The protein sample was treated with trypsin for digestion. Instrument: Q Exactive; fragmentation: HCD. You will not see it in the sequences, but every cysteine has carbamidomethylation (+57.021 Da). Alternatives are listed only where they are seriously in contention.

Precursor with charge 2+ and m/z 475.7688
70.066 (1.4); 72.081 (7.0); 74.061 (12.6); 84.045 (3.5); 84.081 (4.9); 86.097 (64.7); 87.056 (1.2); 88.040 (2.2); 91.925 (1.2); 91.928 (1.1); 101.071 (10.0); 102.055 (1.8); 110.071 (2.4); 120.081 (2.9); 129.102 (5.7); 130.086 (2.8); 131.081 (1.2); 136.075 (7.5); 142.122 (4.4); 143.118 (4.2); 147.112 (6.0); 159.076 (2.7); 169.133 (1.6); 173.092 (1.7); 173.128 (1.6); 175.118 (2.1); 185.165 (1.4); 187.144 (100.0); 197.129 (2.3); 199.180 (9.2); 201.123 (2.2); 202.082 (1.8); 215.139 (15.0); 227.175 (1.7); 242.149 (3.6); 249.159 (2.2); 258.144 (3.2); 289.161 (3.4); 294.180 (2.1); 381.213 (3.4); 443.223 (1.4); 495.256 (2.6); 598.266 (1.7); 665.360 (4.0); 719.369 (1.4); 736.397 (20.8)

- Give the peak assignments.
  147.112 y1 +K, 294.180 y2 +F, 381.213 y3 +S, 495.256 y4 +N, 665.360 y6 +GL, 736.397 y7 +A, 215.139 b2 +TI, 129.102 y1-H2O, 130.086 y1-NH3, 719.369 y7-NH3, 197.129 b2-H2O, 74.061 a1, 187.144 a2, 202.082 internal-NS, 242.149 internal-IAG, 84.081 imm. K-NH3, 86.097 imm. L/I, 87.056 imm. N, 120.081 imm. F

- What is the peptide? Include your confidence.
  TIAGLNSFK, 99%